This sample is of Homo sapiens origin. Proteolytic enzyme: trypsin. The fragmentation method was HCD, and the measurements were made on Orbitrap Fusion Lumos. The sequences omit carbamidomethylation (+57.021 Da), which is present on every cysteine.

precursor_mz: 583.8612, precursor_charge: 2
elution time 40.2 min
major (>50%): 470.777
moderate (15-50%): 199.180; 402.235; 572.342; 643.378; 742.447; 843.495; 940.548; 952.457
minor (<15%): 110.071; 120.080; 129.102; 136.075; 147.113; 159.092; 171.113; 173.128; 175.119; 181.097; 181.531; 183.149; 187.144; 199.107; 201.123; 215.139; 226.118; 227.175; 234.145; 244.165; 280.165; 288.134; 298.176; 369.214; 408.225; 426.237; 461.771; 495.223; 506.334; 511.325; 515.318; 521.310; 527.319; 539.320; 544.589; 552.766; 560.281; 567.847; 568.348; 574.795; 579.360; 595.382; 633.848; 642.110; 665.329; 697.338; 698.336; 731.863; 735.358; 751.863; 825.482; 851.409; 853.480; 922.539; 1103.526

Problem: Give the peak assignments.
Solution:
ion	m/z
y1 +K	147.113
y2 +S	234.145
y4 +PA	402.235
y5 +I	515.318
y6 +G	572.342
y7 +A	643.378
y8 +V	742.447
y9 +T	843.495
y10 +P	940.548
y10(2+)	470.777
y11(2+) +L	527.319
b2 +LL	227.175
b6	595.382
y1-H2O	129.102
y9-H2O	825.482
y10-H2O	922.539
y10-H2O(2+)	461.771
b5-H2O	506.334
a2	199.180
int VA	171.113
int TV-CO	173.128
int PT-H2O	181.097
int PT	199.107
int TV	201.123
int PTV-H2O	280.165
int PTV	298.176
int PTVA	369.214
int PTVAG	426.237
int PTVAGI	539.320

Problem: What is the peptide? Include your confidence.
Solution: LLPTVAGIPASK
Estimated probability: 0.99

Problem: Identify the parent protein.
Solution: Lethal(3)malignant brain tumor-like protein 3 (L3MBTL3, Q96JM7), residues 693 to 704.

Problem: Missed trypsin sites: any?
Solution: The peptide contains none.

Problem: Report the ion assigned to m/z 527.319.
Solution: Identity of m/z 527.319: y11(2+) - the last 11 residues (LPTVAGIPASK), charge 2+.